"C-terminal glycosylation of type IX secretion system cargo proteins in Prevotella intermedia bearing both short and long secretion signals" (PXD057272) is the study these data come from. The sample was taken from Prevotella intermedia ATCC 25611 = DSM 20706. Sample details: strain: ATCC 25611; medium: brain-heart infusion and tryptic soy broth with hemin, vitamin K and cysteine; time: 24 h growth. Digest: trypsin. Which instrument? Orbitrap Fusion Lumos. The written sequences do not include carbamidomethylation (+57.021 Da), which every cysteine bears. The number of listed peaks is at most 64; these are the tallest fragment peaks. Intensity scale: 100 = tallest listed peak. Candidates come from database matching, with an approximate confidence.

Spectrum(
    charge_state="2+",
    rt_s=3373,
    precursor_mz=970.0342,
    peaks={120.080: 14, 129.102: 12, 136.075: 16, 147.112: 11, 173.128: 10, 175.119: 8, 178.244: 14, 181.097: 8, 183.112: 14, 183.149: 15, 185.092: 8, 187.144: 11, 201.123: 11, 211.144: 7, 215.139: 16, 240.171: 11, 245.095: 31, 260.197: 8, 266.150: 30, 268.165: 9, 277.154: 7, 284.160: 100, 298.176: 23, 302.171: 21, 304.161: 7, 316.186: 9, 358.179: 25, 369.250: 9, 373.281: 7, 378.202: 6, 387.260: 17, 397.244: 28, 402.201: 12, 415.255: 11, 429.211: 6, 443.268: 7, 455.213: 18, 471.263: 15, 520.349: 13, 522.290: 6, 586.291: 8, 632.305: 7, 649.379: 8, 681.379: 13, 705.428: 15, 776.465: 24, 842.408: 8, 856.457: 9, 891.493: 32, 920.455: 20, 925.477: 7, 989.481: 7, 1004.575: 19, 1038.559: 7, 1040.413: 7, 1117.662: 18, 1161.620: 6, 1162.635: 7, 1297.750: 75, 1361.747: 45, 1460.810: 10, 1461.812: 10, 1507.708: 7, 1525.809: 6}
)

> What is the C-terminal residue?
The residue is lysine (K).

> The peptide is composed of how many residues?
17 residues long.

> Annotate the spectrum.
mz,ion
120.080,F immonium
129.102,y1-H2O
136.075,Y immonium
147.112,y1
173.128,a2
183.112,b2-H2O
187.144,internal-TL-CO
201.123,b2
215.139,internal-TL
245.095,internal-PM(ox)
260.197,y2
277.154,internal-LY
284.160,b3-H2O
298.176,internal-TTL-H2O
302.171,b3
316.186,internal-TTL
358.179,internal-PM(ox)L
373.281,y3
378.202,internal-TLY
387.260,a4
397.244,b4-H2O
415.255,b4
471.263,internal-PM(ox)LI
520.349,y4
586.291,internal-PM(ox)LID
649.379,y12-CH4SO^2
681.379,y12^2
705.428,y6
776.465,y7
891.493,y8
1004.575,y9
1117.662,y10
1297.750,y12-CH4SO
1361.747,y12
1460.810,y13-CH4SO
1461.812,y13-CH4SO M+1

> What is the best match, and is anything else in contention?
VTTLYPM(ox)LIDAGQFLLK
Match probability: 99%

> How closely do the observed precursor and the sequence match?
m/z (calc) = 970.0341; error = +0.1 ppm.

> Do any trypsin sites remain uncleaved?
Missed sites: 0.